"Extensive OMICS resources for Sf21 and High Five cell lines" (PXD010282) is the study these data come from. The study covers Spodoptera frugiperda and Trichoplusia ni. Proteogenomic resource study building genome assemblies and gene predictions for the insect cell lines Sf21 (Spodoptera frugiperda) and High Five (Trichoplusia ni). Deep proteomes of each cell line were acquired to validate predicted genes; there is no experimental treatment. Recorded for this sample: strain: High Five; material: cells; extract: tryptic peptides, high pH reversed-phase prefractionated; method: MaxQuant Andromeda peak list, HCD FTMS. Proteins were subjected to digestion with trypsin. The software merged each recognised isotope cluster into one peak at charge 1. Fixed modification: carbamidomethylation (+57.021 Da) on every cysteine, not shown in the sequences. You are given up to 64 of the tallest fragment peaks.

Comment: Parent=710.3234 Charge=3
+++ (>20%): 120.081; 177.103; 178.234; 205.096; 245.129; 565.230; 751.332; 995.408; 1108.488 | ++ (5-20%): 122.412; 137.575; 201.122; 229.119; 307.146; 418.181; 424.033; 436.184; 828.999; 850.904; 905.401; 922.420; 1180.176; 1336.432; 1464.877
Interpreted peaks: 120.081: imm(F), 177.103: a2, 201.122: internal LD-CO, 205.096: b2, 229.119: internal LD, 245.129: internal PF, 307.146: y2, 418.181: y3-H2O, 436.184: y3, 565.230: y4, 751.332: y6, 905.401: b8-NH3, 922.420: b8, 995.408: y8, 1108.488: y9
Peptide: GFDPFMNLVLDESVEECK
How sure: 90%
Mods: only the fixed ones
Precursor mass error: -0.4 ppm
Organism: Spodoptera frugiperda
Residues whose order the peaks leave open: G1-F2, D3-L8, D11-E12, S13-V14, C17-K18